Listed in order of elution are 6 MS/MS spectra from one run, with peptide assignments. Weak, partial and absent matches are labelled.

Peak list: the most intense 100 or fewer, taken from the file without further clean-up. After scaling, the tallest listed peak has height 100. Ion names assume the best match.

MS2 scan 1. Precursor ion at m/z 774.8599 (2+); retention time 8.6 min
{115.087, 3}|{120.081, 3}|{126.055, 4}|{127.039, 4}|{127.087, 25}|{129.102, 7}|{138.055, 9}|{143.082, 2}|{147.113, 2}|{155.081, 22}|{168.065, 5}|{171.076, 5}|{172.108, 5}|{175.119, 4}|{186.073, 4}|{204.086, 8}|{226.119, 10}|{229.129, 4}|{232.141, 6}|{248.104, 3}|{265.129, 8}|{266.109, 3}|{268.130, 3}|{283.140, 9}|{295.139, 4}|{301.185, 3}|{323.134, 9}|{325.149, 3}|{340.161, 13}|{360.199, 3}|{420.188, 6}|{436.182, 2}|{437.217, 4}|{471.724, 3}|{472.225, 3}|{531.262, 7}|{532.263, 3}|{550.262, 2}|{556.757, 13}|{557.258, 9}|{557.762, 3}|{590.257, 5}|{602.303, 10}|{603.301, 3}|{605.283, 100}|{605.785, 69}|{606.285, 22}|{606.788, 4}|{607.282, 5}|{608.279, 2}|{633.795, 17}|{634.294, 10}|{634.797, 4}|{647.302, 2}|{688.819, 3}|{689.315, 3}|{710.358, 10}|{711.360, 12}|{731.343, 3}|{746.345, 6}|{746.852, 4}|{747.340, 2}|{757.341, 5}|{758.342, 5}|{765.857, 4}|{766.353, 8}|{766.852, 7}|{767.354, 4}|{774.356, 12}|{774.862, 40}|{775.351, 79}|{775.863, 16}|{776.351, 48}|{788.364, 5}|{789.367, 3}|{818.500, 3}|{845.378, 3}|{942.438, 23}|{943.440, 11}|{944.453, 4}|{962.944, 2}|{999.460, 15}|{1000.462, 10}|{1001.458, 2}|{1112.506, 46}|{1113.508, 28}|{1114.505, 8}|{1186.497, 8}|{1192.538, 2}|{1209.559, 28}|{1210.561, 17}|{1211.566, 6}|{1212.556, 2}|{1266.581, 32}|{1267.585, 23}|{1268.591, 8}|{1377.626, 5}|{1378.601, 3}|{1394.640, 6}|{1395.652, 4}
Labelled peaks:
* 175.119 = y1 +R
* 232.141 = y2 +G
* 360.199 = y3 +Q
* 531.262 = y5 +GN
* 602.303 = y6 +A
* 731.343 = y7 +E
* 788.364 = y8 +G
* 845.378 = y9 +G
* 942.438 = y10 +P
* 471.724 = y10^2+
* 999.460 = y11 +G
* 1112.506 = y12 +P(+15.99)
* 556.757 = y12^2+
* 1209.559 = y13 +P
* 605.283 = y13^2+
* 1266.581 = y14 +G
* 633.795 = y14^2+
* 1394.640 = y15 +Q
* 746.345 = y16^2+ +P
* 155.081 = b2 +GP
* 283.140 = b3 +Q
* 340.161 = b4 +G
* 437.217 = b5 +P
* 550.262 = b6 +P(+15.99)
* 1192.538 = y13-NH3
* 1377.626 = y15-NH3
* 688.819 = y15-H2O^2+
* 689.315 = y15-NH3^2+
* 265.129 = b3-H2O
* 323.134 = b4-NH3
* 420.188 = b5-NH3
* 590.257 = b7-NH3
* 127.087 = a2
* 765.857 = precursor-H2O^2+
* 766.353 = precursor-NH3^2+
* 774.862 = precursor^2+
* 143.082 = internal-P(+15.99)G-CO
* 171.076 = internal-P(+15.99)G
* 226.119 = internal-PQ
* 268.130 = internal-GPP(+15.99)
* 325.149 = internal-GPP(+15.99)G
* 472.225 = y10^2+ isotope
* 532.263 = y5 isotope
* 557.258 = y12^2+ isotope
* 557.762 = y12^2+ 2nd isotope
* 603.301 = y6 isotope
* 605.785 = y13^2+ isotope
* 606.285 = y13^2+ 2nd isotope
* 606.788 = y13^2+ 3rd isotope
* 634.294 = y14^2+ isotope
* 634.797 = y14^2+ 2nd isotope
* 746.852 = y16^2+ isotope
* 766.852 = precursor-NH3^2+ isotope
* 767.354 = precursor-NH3^2+ 2nd isotope
* 789.367 = y8 isotope
* 943.440 = y10 isotope
* 1000.462 = y11 isotope
* 1001.458 = y11 2nd isotope
* 1113.508 = y12 isotope
* 1114.505 = y12 2nd isotope
* 1210.561 = y13 isotope
* 1211.566 = y13 2nd isotope
* 1267.585 = y14 isotope
* 1268.591 = y14 2nd isotope
* 1395.652 = y15 isotope
Suggested sequence: GPQGPP(+15.99)GPGGEAGNQGR [90%]

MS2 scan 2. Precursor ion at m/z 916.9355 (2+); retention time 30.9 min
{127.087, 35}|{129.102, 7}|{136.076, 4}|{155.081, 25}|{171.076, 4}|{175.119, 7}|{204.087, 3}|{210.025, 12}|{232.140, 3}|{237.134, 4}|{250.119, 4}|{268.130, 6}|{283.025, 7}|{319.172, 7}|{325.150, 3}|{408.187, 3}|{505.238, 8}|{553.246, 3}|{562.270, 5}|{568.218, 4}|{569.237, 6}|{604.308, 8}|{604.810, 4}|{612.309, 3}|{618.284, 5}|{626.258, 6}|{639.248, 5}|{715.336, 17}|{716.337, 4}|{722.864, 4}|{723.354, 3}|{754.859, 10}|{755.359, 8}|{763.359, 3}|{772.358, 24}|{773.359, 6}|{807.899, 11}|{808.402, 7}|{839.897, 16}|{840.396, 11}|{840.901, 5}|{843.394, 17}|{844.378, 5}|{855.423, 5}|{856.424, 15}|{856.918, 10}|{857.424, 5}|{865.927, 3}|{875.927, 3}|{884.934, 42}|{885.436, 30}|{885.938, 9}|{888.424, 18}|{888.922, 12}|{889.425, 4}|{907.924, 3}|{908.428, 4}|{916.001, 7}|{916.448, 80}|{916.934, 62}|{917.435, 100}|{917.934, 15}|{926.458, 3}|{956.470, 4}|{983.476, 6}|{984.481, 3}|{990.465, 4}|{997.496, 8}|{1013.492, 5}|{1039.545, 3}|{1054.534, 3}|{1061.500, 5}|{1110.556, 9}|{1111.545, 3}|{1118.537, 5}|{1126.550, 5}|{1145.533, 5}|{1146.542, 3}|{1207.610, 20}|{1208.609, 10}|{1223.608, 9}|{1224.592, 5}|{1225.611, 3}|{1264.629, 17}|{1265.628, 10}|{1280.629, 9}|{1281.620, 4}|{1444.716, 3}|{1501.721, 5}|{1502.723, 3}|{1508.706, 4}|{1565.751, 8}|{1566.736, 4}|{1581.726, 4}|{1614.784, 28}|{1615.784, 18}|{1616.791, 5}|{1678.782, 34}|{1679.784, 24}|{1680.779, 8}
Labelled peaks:
* 175.119 = y1 +R
* 232.140 = y2 +G
* 319.172 = y3 +S
* 505.238 = y5 +GE
* 618.284 = y6 +P(+15.99)
* 715.336 = y7 +P
* 772.358 = y8 +G
* 843.394 = y9 +A
* 956.470 = y10 +L
* 1013.492 = y11 +G
* 1110.556 = y12 +P
* 1207.610 = y13 +P
* 604.308 = y13^2+
* 1264.629 = y14 +G
* 1508.706 = y16 +PM(+15.99)
* 754.859 = y16^2+
* 1565.751 = y17 +G
* 1678.782 = y18 +P(+15.99)
* 839.897 = y18^2+
* 888.424 = y19^2+ +P
* 155.081 = b2 +GP
* 268.130 = b3 +P(+15.99)
* 325.150 = b4 +G
* 569.237 = b6 +PM(+15.99)
* 626.258 = b7 +G
* 990.465 = b11
* 1061.500 = b12 +A
* 1118.537 = b13 +G
* 1444.716 = y16-CH4SO
* 722.864 = y16-CH4SO^2+
* 1614.784 = y18-CH4SO
* 807.899 = y18-CH4SO^2+
* 856.424 = y19-CH4SO^2+
* 250.119 = b3-H2O
* 1054.534 = b13-CH4SO
* 127.087 = a2
* 884.934 = precursor-CH4SO^2+
* 907.924 = precursor-H2O^2+
* 916.934 = precursor^2+
* 171.076 = internal-P(+15.99)G
* 553.246 = internal-PM(+15.99)GPPG
* 604.810 = y13^2+ isotope
* 716.337 = y7 isotope
* 755.359 = y16^2+ isotope
* 773.359 = y8 isotope
* 808.402 = y18-CH4SO^2+ isotope
* 840.396 = y18^2+ isotope
* 840.901 = y18^2+ 2nd isotope
* 856.918 = y19-CH4SO^2+ isotope
* 857.424 = y19-CH4SO^2+ 2nd isotope
* 885.436 = precursor-CH4SO^2+ isotope
* 885.938 = precursor-CH4SO^2+ 2nd isotope
* 888.922 = y19^2+ isotope
* 889.425 = y19^2+ 2nd isotope
* 908.428 = precursor-H2O^2+ isotope
* 917.435 = precursor^2+ isotope
* 917.934 = precursor^2+ 2nd isotope
* 1208.609 = y13 isotope
* 1265.628 = y14 isotope
* 1615.784 = y18-CH4SO isotope
* 1616.791 = y18-CH4SO 2nd isotope
* 1679.784 = y18 isotope
* 1680.779 = y18 2nd isotope
Suggested sequence: GPP(+15.99)GPM(+15.99)GPPGLAGPP(+15.99)GESGR [50%] / GPP(+15.99)GP(+15.99)MGPPGLAGPP(+15.99)GESGR [25%] / none of these [25%]
The peaks do not settle the modification site.

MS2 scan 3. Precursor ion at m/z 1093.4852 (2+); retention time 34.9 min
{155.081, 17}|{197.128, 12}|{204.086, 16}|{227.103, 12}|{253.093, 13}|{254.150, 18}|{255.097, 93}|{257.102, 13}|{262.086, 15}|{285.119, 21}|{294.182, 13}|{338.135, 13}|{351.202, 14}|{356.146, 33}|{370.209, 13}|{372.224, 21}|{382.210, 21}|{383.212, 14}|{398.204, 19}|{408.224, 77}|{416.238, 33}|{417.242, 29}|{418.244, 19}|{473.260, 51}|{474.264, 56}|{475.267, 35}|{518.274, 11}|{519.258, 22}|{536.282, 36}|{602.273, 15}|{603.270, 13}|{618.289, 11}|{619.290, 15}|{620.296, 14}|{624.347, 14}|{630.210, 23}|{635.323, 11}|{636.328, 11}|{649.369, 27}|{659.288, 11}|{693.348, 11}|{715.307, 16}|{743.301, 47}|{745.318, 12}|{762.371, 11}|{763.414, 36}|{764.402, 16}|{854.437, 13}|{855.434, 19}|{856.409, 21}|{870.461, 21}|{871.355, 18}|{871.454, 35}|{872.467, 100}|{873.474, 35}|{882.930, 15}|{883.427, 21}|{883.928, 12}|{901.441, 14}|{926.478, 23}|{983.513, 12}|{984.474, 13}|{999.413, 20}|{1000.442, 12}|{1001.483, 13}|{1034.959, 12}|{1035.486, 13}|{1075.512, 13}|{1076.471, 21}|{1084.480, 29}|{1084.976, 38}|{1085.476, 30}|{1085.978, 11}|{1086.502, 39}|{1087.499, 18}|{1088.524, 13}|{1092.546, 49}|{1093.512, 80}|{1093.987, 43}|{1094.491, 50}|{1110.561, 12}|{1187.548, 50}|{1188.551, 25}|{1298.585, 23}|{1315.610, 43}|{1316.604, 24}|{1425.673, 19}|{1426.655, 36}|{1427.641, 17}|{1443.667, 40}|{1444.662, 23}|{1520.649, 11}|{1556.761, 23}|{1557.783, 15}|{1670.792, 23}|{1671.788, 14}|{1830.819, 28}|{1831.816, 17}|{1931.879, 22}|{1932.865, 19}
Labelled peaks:
* 294.182 = y2 +FK
* 351.202 = y3 +G
* 408.224 = y4 +G
* 536.282 = y5 +Q
* 649.369 = y6 +L
* 763.414 = y7 +N
* 926.478 = y8 +Y
* 1086.502 = y9 +C(+57.02)
* 1187.548 = y10 +T
* 1315.610 = y11 +Q
* 1443.667 = y12 +Q
* 1556.761 = y13 +L
* 1670.792 = y14 +N
* 1830.819 = y15 +C(+57.02)
* 1931.879 = y16 +T
* 1034.959 = y17^2+ +H
* 253.093 = b2 +N(+0.98)H
* 519.258 = y5-NH3
* 1298.585 = y11-NH3
* 1425.673 = y12-H2O
* 1426.655 = y12-NH3
* 370.209 = internal-LQQ
* 1087.499 = y9 isotope
* 1188.551 = y10 isotope
* 1316.604 = y11 isotope
* 1444.662 = y12 isotope
* 1671.788 = y14 isotope
* 1831.816 = y15 isotope
Suggested sequence: N(+0.98)HTC(+57.02)NLQQTC(+57.02)YNLQGGFK via the M+2 peak [90%]

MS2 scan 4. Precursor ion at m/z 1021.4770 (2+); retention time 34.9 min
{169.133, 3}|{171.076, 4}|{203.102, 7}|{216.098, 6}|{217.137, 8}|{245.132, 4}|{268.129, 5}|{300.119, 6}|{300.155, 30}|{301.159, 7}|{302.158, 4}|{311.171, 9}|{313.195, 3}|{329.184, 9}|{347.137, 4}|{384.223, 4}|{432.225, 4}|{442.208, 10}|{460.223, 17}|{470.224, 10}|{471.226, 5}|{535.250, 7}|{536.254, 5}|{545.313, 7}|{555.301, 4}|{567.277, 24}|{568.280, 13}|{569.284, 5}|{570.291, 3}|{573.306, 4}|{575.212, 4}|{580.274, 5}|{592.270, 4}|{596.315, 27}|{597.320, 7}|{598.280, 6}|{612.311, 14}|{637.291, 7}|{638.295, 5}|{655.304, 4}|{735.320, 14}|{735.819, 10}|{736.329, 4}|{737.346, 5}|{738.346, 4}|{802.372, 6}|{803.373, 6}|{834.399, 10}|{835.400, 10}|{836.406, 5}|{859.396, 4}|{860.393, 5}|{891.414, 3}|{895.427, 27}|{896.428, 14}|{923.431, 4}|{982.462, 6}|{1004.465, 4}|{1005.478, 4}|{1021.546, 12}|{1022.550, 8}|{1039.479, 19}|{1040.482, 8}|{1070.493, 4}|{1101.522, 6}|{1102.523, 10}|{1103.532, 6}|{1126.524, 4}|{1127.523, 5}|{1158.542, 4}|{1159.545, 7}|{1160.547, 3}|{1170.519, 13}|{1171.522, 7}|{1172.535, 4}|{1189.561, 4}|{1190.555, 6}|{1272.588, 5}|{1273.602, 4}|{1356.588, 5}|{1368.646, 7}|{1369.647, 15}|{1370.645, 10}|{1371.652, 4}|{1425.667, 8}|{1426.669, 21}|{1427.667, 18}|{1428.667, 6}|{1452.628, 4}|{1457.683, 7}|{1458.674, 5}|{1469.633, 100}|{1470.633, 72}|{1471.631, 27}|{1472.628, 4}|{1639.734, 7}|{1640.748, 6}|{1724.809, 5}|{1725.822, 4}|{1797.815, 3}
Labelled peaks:
* 596.315 = y6
* 895.427 = y9 +P(+15.99)GE
* 982.462 = y10 +S
* 1039.479 = y11 +G
* 1170.519 = y12 +M
* 1356.588 = y14 +GE
* 1469.633 = y15 +P(+15.99)
* 735.320 = y15^2+
* 1639.734 = y17 +GL
* 1797.815 = y19 +SA
* 245.132 = b2 +MI
* 460.223 = b5 +SAG
* 573.306 = b6 +L
* 442.208 = b5-H2O
* 555.301 = b6-H2O
* 217.137 = a2
* 432.225 = a5
* 545.313 = a6
* 216.098 = internal-SAG
* 268.129 = internal-P(+15.99)GP
* 300.119 = internal-P(+15.99)GE
* 329.184 = internal-ISAG
* 575.212 = internal-P(+15.99)GEMGS
* 597.320 = y6 isotope
* 735.819 = y15^2+ isotope
* 896.428 = y9 isotope
* 1040.482 = y11 isotope
* 1171.522 = y12 isotope
* 1172.535 = y12 2nd isotope
* 1470.633 = y15 isotope
* 1471.631 = y15 2nd isotope
* 1472.628 = y15 3rd isotope
* 1640.748 = y17 isotope
Suggested sequence: MISAGLP(+15.99)GEMGSP(+15.99)GEP(+15.99)GPPGR [35%] / none of these [65%]

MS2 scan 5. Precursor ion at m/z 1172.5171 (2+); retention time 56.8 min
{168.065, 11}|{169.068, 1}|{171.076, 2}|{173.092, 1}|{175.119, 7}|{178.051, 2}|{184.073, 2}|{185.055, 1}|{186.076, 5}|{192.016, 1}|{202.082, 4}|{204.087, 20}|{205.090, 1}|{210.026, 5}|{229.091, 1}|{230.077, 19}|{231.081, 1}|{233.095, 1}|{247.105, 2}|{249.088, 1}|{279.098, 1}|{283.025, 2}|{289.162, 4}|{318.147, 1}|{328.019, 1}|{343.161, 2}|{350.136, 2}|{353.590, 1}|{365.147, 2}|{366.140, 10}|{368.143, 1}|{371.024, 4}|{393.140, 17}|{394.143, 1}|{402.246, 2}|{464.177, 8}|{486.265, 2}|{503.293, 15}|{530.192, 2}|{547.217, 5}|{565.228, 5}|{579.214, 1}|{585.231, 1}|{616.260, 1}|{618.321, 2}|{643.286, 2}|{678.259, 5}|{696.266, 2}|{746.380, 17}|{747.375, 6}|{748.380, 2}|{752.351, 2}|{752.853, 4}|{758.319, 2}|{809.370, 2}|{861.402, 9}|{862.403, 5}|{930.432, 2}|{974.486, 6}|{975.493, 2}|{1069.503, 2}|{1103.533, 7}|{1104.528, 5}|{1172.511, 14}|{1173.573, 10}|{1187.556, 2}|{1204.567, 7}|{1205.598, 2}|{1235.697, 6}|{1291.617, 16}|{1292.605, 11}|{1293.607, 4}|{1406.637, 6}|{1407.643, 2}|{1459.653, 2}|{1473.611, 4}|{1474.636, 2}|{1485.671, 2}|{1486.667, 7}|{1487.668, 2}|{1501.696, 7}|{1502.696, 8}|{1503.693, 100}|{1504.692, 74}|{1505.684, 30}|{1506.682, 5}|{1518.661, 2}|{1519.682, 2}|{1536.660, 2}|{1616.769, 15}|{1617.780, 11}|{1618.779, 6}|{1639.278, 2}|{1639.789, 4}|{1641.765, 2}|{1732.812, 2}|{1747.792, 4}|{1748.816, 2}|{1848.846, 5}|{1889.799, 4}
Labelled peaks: no ion series assigned
Suggested sequence: no confident match

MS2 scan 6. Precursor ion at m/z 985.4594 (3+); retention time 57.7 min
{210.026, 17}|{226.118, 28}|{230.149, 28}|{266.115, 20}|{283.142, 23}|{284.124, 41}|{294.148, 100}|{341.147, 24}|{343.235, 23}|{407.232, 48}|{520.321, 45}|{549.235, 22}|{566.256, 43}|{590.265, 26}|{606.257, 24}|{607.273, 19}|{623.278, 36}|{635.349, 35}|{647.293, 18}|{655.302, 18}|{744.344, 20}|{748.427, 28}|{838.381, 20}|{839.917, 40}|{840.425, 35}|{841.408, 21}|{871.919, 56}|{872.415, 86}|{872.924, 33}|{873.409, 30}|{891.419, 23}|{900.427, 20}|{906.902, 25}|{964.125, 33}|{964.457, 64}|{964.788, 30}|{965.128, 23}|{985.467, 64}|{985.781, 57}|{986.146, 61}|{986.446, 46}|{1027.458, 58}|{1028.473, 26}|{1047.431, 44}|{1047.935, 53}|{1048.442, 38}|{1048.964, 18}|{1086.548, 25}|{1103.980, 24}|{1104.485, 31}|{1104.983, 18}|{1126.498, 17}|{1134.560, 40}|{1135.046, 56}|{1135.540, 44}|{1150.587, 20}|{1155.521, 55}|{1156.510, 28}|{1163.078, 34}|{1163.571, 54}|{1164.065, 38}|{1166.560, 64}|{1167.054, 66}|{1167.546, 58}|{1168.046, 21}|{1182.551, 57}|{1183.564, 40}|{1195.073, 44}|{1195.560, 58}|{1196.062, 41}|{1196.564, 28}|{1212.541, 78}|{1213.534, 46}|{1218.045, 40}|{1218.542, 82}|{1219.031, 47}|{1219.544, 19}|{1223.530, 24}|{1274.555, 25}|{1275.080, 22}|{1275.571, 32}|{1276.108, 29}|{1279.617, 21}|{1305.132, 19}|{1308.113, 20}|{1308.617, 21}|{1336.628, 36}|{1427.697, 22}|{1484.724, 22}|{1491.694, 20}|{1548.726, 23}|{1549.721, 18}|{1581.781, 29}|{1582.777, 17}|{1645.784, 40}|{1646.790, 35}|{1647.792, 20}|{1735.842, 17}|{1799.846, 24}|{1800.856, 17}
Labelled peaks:
* 294.148 = y2 +M(+15.99)K
* 407.232 = y3 +I
* 520.321 = y4 +I
* 635.349 = y5 +D
* 748.427 = y6 +L
* 1150.587 = y9 +C(+57.02)EI
* 1279.617 = y10 +E
* 1491.694 = y12 +PD
* 1548.726 = y13 +G
* 1645.784 = y14 +P
* 871.919 = y15^2+ +P
* 1799.846 = y16 +G
* 900.427 = y16^2+
* 964.457 = y17^2+ +Q
* 1166.560 = y21^2+
* 1195.073 = y22^2+ +G
* 284.124 = b3 +GPE
* 341.147 = b4 +G
* 566.256 = b6 +PQ
* 623.278 = b7 +G
* 1027.458 = b11
* 1155.521 = b12 +Q
* 1212.541 = b13 +G
* 655.302 = b14^2+ +P
* 838.381 = b18^2+
* 1047.431 = b21^2+ +EC(+57.02)E
* 1103.980 = b22^2+ +I
* 1218.045 = b24^2+ +LD
* 1274.555 = b25^2+ +I
* 230.149 = y2-CH4SO
* 343.235 = y3-CH4SO
* 1484.724 = y13-CH4SO
* 1581.781 = y14-CH4SO
* 839.917 = y15-CH4SO^2+
* 891.419 = y16-H2O^2+
* 266.115 = b3-H2O
* 549.235 = b6-NH3
* 606.257 = b7-NH3
* 964.125 = precursor-CH4SO^3+
* 226.118 = internal-PQ
* 283.142 = internal-GPQ
* 590.265 = internal-PP(+15.99)GHQG
* 840.425 = y15-CH4SO^2+ isotope
* 872.415 = y15^2+ isotope
* 872.924 = y15^2+ 2nd isotope
* 1047.935 = b21^2+ isotope
* 1048.442 = b21^2+ 2nd isotope
* 1104.485 = b22^2+ isotope
* 1104.983 = b22^2+ 2nd isotope
* 1167.054 = y21^2+ isotope
* 1167.546 = y21^2+ 2nd isotope
* 1168.046 = y21^2+ 3rd isotope
* 1213.534 = b13 isotope
* 1218.542 = b24^2+ isotope
* 1549.721 = y13 isotope
* 1582.777 = y14-CH4SO isotope
* 1646.790 = y14 isotope
* 1647.792 = y14 2nd isotope
* 1800.856 = y16 isotope
Suggested sequence: GPEGPQGPP(+15.99)GHQGPPGPDEC(+57.02)EILDIIM(+15.99)K [70%] / none of these [30%]

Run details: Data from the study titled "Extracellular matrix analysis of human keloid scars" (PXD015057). Source organism: Homo sapiens. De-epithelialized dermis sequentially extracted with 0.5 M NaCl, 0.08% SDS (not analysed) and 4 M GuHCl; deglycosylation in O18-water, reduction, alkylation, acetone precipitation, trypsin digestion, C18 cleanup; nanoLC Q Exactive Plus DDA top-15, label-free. Sample conditions: material: dermis (de-epithelialized skin); extract: 0.5 M sodium chloride (loosely bound ECM fraction). Proteins were digested with trypsin.